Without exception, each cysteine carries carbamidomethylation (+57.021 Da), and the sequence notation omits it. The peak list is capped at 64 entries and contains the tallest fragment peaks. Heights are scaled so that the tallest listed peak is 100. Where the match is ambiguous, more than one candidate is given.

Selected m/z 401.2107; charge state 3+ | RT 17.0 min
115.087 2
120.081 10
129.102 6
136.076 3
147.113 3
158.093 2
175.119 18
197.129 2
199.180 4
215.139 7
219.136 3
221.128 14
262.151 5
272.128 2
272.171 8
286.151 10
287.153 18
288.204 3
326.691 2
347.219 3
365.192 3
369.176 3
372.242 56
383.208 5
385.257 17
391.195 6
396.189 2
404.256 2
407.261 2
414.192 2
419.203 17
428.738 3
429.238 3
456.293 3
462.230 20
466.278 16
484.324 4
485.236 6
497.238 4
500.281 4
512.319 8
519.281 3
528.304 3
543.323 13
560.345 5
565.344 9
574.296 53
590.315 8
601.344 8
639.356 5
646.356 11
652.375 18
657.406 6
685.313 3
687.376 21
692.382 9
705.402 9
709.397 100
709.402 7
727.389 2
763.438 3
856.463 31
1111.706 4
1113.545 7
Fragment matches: 462.230 y4; 175.119 y1; 646.356 y6; 1113.545 y12-NH3; 485.236 b6; 391.195 y3; 262.151 y2; 158.093 y1-NH3; 396.189 b5-H2O; 115.087 a2; 414.192 b5
Sequence: AAAAEAAALAESR
Est. probability: 90%
Chemical formula: C49H84N16O19 | Explained intensity: 12% | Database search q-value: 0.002 | Neutral mass: 1200.610 Da | Residues whose order the peaks leave open: A1-E5, A8-L9

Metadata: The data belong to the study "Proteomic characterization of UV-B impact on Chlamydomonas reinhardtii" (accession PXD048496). Sample: Chlamydomonas reinhardtii. Sample conditions: material: cells, membrane-enriched pellet; treatment: UV-B; time: 16 h; medium: High Salt Medium. Digestion protease: trypsin. Instrument of acquisition: Q Exactive HF.